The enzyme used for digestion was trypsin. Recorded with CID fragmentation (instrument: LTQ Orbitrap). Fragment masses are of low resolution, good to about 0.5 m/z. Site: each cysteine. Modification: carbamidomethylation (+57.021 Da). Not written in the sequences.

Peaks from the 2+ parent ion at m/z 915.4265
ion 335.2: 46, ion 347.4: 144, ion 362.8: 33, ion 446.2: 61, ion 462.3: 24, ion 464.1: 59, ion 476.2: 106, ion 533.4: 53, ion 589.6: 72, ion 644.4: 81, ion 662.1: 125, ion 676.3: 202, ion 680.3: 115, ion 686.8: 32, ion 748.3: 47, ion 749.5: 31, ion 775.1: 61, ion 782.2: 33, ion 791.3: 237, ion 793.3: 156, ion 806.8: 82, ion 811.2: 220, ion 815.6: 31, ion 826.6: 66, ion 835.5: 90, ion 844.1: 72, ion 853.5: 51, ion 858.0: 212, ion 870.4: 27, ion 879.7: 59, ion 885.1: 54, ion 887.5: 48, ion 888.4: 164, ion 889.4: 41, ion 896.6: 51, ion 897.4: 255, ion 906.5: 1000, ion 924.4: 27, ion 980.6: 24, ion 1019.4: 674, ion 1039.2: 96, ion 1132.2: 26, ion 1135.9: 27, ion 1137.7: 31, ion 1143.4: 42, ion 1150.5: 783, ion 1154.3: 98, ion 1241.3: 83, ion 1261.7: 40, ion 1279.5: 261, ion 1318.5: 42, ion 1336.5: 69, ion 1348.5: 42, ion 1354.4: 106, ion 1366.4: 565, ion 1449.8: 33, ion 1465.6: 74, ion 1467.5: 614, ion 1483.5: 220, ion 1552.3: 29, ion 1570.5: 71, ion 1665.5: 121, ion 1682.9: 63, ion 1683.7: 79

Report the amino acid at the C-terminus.
K, that is, lysine.

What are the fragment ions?
- 476.2: y4
- 676.3: y6
- 791.3: y7
- 1019.4: y9
- 1150.5: y10
- 1279.5: y11
- 1366.4: y12
- 1467.5: y13
- 879.7: y16²⁺
- 464.1: b5
- 680.3: b7
- 811.2: b8
- 924.4: b9
- 1039.2: b10
- 1154.3: b11
- 1241.3: b12
- 1354.4: b13
- 1483.5: b14
- 1570.5: b15
- 1683.7: b16
- 1348.5: y12-H2O
- 806.8: y14-H2O²⁺
- 835.5: y15-H2O²⁺
- 446.2: b5-H2O
- 662.1: b7-H2O
- 793.3: b8-H2O
- 1336.5: b13-H2O
- 1465.6: b14-H2O
- 1665.5: b16-H2O
- 335.2: a4

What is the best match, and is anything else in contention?
AAGYTSEMIDDSLESLK
Reliability: firm
Lower-ranked matches: none found

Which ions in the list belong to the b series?
b5, b7, b8, b9, b10, b11, b12, b13, b14, b15 and b16.

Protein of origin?
Copper amine oxidase-like N-terminal domain-containing protein (CLNEO_20600, A0A136WDV8, Anaerotignum neopropionicum), residues 67 to 83.

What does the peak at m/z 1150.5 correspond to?
The peak at m/z 1150.5 is y10: the last 10 residues (MIDDSLESLK), charge 1+.